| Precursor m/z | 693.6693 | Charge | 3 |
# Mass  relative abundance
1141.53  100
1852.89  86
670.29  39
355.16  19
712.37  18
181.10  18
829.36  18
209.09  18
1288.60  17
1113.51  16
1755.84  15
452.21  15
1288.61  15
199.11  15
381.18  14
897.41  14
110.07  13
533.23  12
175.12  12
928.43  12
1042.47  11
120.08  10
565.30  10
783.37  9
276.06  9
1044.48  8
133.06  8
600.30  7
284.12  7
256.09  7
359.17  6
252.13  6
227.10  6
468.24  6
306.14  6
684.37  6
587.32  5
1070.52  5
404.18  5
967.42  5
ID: EPPPGEAIFPFNIHENDR
Match confidence: 99%
Alternative assignments: none found
PTMs: none
Theoretical neutral mass: 2077.9858 Da
Mass error: +0.2 ppm
Matched intensity: 74%
Cleavages seen: 11 of 17
Interpreted peaks: H immonium = 110.07; F immonium = 120.08; y1+ = 175.12; a2+ = 199.11; b2-H2O+ = 209.09; b2+ = 227.10; int(PPG) = 252.13; int(PGE) = 284.12; b3-H2O+ = 306.14; int(PGEA) = 355.16; int(PFN) = 359.17; int(PPGE) = 381.18; y3+ = 404.18; int(PPGEA) = 452.21; int(PGEAI) = 468.24; y4+ = 533.23; int(PPGEAI) = 565.30; y5+ = 670.29; y6+ = 783.37; y7+ = 897.41; y8+ = 1044.48; y9+ = 1141.53; y10+ = 1288.61; y15+ = 1755.84; y16+ = 1852.89

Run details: The enzyme used for digestion was trypsin. Acquired on Orbitrap Fusion Lumos.